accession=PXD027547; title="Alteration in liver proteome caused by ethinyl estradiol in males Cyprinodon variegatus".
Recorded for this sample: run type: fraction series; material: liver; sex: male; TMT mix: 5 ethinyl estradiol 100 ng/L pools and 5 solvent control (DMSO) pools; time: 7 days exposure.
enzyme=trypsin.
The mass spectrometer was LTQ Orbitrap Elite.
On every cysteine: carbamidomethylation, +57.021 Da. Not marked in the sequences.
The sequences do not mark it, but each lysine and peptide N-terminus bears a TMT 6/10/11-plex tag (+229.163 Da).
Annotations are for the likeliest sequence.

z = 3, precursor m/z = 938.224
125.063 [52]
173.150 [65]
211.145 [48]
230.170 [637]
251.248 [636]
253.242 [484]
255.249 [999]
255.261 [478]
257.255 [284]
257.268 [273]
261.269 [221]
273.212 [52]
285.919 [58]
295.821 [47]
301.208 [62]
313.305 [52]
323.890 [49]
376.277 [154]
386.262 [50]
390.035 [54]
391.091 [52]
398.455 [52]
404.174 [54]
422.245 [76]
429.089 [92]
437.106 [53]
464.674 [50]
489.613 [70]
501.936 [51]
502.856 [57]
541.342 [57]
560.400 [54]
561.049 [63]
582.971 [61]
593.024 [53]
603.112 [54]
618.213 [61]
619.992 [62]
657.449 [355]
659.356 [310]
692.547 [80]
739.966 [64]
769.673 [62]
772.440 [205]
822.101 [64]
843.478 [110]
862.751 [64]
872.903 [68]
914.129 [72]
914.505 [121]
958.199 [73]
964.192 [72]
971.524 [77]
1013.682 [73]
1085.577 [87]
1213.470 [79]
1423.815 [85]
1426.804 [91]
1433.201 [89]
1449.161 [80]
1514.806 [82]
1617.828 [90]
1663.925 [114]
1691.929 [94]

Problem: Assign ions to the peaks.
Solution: y1 +K at 376.277; y3 +LA at 560.400; y4 +P at 657.449; b1 +A at 301.208; b5 at 659.356; b6 +I at 772.440; b7 +A at 843.478; b10 +AGN at 1085.577; a1 at 273.212; tag ion at 230.170

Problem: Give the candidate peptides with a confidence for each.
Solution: ASGVDIAAGNQLVEMIKPLAK
Match confidence: 99%

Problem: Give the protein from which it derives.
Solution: Phosphoribosylglycinamide formyltransferase (A0A3Q2D3C4), residues 438 to 458.

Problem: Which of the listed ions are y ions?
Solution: y1, y3 and y4.